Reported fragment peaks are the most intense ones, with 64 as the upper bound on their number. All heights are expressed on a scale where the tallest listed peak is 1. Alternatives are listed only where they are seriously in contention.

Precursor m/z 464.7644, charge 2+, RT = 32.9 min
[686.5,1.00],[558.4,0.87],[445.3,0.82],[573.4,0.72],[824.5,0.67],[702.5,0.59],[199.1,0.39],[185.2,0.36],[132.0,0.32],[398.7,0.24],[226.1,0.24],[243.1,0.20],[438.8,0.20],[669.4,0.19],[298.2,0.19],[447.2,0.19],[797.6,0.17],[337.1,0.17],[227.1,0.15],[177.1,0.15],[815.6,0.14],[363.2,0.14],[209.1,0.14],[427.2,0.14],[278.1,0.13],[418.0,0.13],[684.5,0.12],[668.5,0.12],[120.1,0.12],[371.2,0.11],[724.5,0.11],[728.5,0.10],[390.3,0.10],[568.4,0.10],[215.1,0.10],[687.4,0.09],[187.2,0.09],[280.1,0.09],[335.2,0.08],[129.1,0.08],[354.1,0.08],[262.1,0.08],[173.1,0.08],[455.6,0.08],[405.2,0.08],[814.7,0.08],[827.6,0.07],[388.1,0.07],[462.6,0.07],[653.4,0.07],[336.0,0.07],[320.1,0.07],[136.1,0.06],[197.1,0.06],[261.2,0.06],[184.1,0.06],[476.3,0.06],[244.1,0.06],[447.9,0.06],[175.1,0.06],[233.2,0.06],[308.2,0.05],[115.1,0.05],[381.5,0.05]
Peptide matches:
#1 NQQIFLR[Label:13C(6)15N(4)]: 99%
Chemical formula: C35[13C]6H67N9[15N]4O11
Backbone bonds with an ion: 5 of 6
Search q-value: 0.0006
Protein match: Growth factor receptor-bound protein 2 (GRB2, P62993)
Residues: 143-149
Observed mass: 927.514 Da
Order not shown by the fragments: N1-Q2
Ion assignments:
[686.5,1.00] "y5",[558.4,0.87] "y4",[445.3,0.82] "y3",[573.4,0.72] "n/a",[824.5,0.67] "n/a",[702.5,0.59] "n/a",[199.1,0.39] "n/a",[185.2,0.36] "y1",[132.0,0.32] "n/a",[398.7,0.24] "n/a",[226.1,0.24] "b2-NH3",[243.1,0.20] "b2",[438.8,0.20] "n/a",[669.4,0.19] "y5-NH3",[298.2,0.19] "y2",[447.2,0.19] "n/a",[797.6,0.17] "n/a",[337.1,0.17] "n/a",[227.1,0.15] "n/a",[177.1,0.15] "n/a",[815.6,0.14] "n/a",[363.2,0.14] "n/a",[209.1,0.14] "n/a",[427.2,0.14] "y3-H2O",[278.1,0.13] "n/a",[418.0,0.13] "n/a",[684.5,0.12] "n/a",[668.5,0.12] "n/a",[120.1,0.12] "Imm-F",[371.2,0.11] "b3",[724.5,0.11] "n/a",[728.5,0.10] "n/a",[390.3,0.10] "n/a",[568.4,0.10] "n/a",[215.1,0.10] "a2",[687.4,0.09] "y5 iso1",[187.2,0.09] "n/a",[280.1,0.09] "y2-H2O or y4++",[335.2,0.08] "n/a",[129.1,0.08] "n/a",[354.1,0.08] "b3-NH3",[262.1,0.08] "n/a",[173.1,0.08] "n/a",[455.6,0.08] "n/a",[405.2,0.08] "n/a",[814.7,0.08] "n/a",[827.6,0.07] "n/a",[388.1,0.07] "n/a",[462.6,0.07] "n/a",[653.4,0.07] "n/a",[336.0,0.07] "n/a",[320.1,0.07] "n/a",[136.1,0.06] "n/a",[197.1,0.06] "n/a",[261.2,0.06] "n/a",[184.1,0.06] "n/a",[476.3,0.06] "n/a",[244.1,0.06] "n/a",[447.9,0.06] "n/a",[175.1,0.06] "n/a",[233.2,0.06] "n/a",[308.2,0.05] "n/a",[115.1,0.05] "n/a",[381.5,0.05] "n/a"

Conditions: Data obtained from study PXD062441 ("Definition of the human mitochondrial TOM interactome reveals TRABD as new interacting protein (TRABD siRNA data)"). Taxon: Homo sapiens. Sample details: strain: HEK293 Flp-In T-REx; material: whole cell lysate; medium: SILAC DMEM high glucose with 10% dialyzed FBS; time: 72 h after siRNA transfection; silac mix: TRABD siRNA versus non-targeting siRNA. Cleavage enzyme: trypsin. Acquisition: HCD on Orbitrap Ascend. Fragments were measured at unit resolution, so match them within 0.5 m/z.